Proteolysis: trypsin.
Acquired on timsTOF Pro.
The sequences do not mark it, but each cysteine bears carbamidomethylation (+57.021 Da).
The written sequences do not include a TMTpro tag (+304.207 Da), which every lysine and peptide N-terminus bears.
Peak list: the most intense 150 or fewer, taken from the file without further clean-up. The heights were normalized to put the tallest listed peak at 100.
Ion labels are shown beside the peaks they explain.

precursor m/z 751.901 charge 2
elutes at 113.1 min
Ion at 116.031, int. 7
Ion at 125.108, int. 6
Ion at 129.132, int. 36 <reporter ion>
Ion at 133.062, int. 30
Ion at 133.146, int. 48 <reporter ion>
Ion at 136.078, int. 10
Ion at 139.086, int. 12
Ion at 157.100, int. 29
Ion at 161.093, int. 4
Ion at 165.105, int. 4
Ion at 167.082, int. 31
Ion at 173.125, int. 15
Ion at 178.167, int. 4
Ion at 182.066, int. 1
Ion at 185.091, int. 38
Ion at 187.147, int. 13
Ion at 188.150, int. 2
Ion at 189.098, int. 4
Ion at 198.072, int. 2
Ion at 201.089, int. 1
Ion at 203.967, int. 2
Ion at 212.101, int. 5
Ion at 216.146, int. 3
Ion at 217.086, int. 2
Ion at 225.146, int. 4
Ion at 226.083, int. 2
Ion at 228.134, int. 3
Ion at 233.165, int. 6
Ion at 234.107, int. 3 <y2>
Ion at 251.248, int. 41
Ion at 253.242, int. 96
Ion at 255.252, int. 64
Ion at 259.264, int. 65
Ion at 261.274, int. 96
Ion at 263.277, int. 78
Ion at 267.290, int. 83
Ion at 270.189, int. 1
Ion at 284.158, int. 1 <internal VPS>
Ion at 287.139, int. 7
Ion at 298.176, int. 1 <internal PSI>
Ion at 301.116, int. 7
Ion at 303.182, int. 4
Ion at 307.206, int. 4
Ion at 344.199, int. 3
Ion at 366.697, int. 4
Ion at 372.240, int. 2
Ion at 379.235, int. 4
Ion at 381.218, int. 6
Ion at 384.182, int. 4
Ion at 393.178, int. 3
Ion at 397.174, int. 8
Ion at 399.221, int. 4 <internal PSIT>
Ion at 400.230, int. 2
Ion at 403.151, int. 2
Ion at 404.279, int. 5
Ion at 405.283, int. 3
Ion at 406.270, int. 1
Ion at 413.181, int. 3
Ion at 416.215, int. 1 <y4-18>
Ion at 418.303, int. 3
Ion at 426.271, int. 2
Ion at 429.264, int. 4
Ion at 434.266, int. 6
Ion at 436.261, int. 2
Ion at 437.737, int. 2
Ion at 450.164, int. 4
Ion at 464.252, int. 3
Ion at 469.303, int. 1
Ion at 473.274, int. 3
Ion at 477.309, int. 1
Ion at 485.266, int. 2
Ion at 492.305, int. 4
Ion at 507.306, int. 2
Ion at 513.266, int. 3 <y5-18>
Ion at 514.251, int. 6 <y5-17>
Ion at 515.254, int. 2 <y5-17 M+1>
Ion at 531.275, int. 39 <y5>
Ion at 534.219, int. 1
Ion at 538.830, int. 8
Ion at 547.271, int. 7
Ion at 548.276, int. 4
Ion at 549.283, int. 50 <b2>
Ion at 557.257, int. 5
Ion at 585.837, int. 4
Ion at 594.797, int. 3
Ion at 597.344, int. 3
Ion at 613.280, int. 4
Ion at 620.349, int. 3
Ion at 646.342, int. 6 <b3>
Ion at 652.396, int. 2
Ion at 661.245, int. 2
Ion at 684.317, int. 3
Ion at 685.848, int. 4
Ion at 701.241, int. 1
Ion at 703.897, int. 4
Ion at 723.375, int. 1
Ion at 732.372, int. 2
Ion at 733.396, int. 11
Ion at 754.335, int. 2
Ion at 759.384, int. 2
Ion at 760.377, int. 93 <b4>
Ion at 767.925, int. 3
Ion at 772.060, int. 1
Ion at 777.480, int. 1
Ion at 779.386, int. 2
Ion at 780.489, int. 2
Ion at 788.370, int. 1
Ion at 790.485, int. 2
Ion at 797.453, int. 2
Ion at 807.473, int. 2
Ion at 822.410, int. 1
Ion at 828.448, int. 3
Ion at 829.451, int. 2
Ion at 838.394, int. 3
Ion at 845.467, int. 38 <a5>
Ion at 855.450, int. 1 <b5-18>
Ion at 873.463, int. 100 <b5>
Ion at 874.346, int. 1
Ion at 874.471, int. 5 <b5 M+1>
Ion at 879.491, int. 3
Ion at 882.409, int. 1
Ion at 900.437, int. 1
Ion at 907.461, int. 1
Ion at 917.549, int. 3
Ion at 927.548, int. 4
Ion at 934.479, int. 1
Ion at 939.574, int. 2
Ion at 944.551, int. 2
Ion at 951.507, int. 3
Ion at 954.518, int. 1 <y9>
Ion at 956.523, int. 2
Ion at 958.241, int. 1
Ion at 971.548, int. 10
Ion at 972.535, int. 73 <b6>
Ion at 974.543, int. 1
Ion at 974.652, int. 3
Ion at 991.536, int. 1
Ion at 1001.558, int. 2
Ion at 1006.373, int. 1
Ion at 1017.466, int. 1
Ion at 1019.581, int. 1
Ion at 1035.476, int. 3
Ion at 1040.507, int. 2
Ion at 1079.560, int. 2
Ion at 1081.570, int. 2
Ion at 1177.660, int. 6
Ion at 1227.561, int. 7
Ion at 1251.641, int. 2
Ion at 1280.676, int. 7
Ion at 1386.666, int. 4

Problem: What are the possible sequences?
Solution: EDPNLVPSITN
Conf.: probable, 95%

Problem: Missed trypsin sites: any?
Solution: None were missed.

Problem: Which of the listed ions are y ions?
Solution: y2, y5 and y9.

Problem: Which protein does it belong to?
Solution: Cytochrome c oxidase subunit 5B, mitochondrial (LOC100768321, G3H1Q7), residues 75 to 85.